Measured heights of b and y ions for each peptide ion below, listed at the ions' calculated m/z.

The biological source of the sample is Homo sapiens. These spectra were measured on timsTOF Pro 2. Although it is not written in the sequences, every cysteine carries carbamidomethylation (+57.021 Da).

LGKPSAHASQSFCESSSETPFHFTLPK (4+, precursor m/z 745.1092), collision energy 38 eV
357.25 (37) = y3
493.78 (99) = y8(2+)
532.78 (89) = b11(2+)
544.30 (58) = y9(2+)
554.33 (35) = b6
605.37 (28) = y5
606.31 (45) = b12(2+)
652.34 (78) = y11(2+)
691.39 (42) = b7
695.85 (51) = y12(2+)
739.37 (18) = y13(2+)
742.42 (50) = y6
750.85 (81) = b14(2+)
762.43 (47) = b8
794.36 (66) = b15(2+)
803.89 (50) = y14(2+)
837.88 (85) = b16(2+)
883.91 (77) = y15(2+)
889.49 (43) = y7
957.44 (46) = y16(2+)
986.55 (100) = y8
996.44 (49) = b19(2+)
1000.96 (46) = y17(2+)
1087.59 (25) = y9

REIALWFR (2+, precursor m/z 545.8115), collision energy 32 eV
470.27 (90) = b4
508.27 (100) = y3
583.36 (49) = b5
621.35 (57) = y4
692.39 (64) = y5
769.44 (53) = b6
805.47 (41) = y6
916.50 (52) = b7
934.51 (44) = y7

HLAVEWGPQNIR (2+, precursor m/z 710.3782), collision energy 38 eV
251.15 (50) = b2
322.19 (62) = b3
421.26 (100) = b4
550.30 (86) = b5
684.38 (87) = y6
736.38 (72) = b6
793.40 (55) = b7
870.46 (33) = y7
999.50 (50) = y8
1098.57 (85) = y9
1169.61 (76) = y10
1282.69 (51) = y11

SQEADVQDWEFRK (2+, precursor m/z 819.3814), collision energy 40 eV
345.14 (59) = b3
450.28 (86) = y3
531.20 (70) = b5
579.32 (34) = y4
765.40 (100) = y5
873.36 (51) = b8
1008.49 (90) = y7
1059.44 (71) = b9
1293.62 (11) = y10
1422.66 (49) = y11

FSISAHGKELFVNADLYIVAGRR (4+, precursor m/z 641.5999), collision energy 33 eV
388.24 (62) = y3
435.22 (23) = b4
535.79 (90) = b10(2+)
624.35 (52) = y11(2+)
673.88 (48) = y12(2+)
747.41 (100) = y13(2+)
803.96 (6) = y14(2+)
828.44 (29) = b8
834.49 (26) = y7
868.48 (82) = y15(2+)
932.53 (38) = y16(2+)
947.58 (50) = y8
957.48 (29) = b9
961.04 (57) = y17(2+)

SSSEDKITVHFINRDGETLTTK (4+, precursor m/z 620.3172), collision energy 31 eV
248.16 (62) = y2
506.17 (13) = b5
563.34 (70) = y5
624.33 (87) = y11(2+)
692.38 (62) = y6
747.35 (54) = b7
807.92 (93) = b14(2+)
848.40 (65) = b8
923.00 (100) = y16(2+)
947.47 (73) = b9
1020.53 (81) = y9
1065.53 (88) = b19(2+)

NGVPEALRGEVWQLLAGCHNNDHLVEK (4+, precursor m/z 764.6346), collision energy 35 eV
271.14 (86) = b3
661.80 (74) = y11(2+)
753.86 (100) = y13(2+)
854.44 (84) = y7
874.43 (47) = y15(2+)
968.48 (60) = y8
1044.53 (66) = b19(2+)
1105.54 (7) = y9
1322.59 (53) = y11

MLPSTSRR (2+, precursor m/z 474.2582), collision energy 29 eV
418.25 (30) = y3
606.33 (48) = y5
703.38 (46) = y6
773.40 (100) = b7
816.47 (28) = y7

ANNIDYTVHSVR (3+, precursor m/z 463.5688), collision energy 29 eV
361.22 (45) = y3
413.21 (34) = b4
431.23 (34) = y7(2+)
488.75 (100) = y8(2+)
498.28 (41) = y4
597.35 (33) = y5
698.39 (74) = y6
861.46 (39) = y7
976.48 (64) = y8

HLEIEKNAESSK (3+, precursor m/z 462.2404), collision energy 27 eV
380.19 (100) = b3
450.22 (53) = y4
493.28 (81) = b4
521.26 (53) = y5
532.77 (84) = b9(2+)
567.79 (100) = y10(2+)
622.32 (44) = b5
624.33 (59) = y11(2+)
635.30 (58) = y6
763.39 (63) = y7
864.46 (88) = b7
892.44 (10) = y8

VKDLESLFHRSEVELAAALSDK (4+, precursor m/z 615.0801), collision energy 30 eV
262.14 (61) = y2
349.17 (59) = y3
462.26 (72) = y4
533.29 (42) = y5
585.32 (49) = b5
604.33 (40) = y6
656.85 (84) = b11(2+)
672.36 (16) = b6
675.37 (55) = y7
694.87 (63) = y13(2+)
763.40 (79) = y14(2+)
785.44 (59) = b7
788.45 (48) = y8
835.43 (62) = b14(2+)
836.94 (63) = y15(2+)
891.97 (59) = b15(2+)
927.49 (33) = b16(2+)
936.99 (88) = y17(2+)
963.01 (100) = b17(2+)
998.53 (39) = b18(2+)

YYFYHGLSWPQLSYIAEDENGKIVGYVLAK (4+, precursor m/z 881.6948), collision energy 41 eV
331.23 (84) = y3
430.30 (76) = y4
650.39 (61) = y6
721.83 (70) = b11(2+)
749.46 (47) = y7
767.91 (37) = y14(2+)
774.32 (31) = b5
803.43 (64) = y15(2+)
821.89 (38) = b13(2+)
831.35 (23) = b6
859.97 (63) = y16(2+)
862.54 (22) = y8
903.42 (45) = b14(2+)
941.50 (66) = y17(2+)
944.43 (50) = b7
959.96 (59) = b15(2+)
985.02 (55) = y18(2+)
1031.46 (6) = b8
1041.56 (100) = y19(2+)
1047.66 (54) = y10
1105.59 (52) = y20(2+)
1217.54 (36) = b9
1290.74 (37) = y12
1405.77 (25) = y13
1442.65 (32) = b11
1605.85 (29) = y15

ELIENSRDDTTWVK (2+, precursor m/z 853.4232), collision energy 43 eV
432.26 (95) = y3
485.26 (100) = b4
533.31 (51) = y4
634.36 (88) = y5
749.38 (77) = y6
957.46 (51) = b8
1072.49 (9) = b9
1274.59 (55) = b11
1350.63 (68) = y11
1460.67 (88) = b12
1559.73 (42) = b13

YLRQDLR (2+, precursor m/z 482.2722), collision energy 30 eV
288.20 (67) = y2
433.26 (46) = b3
531.29 (66) = y4
561.31 (50) = b4
676.34 (100) = b5
789.43 (62) = b6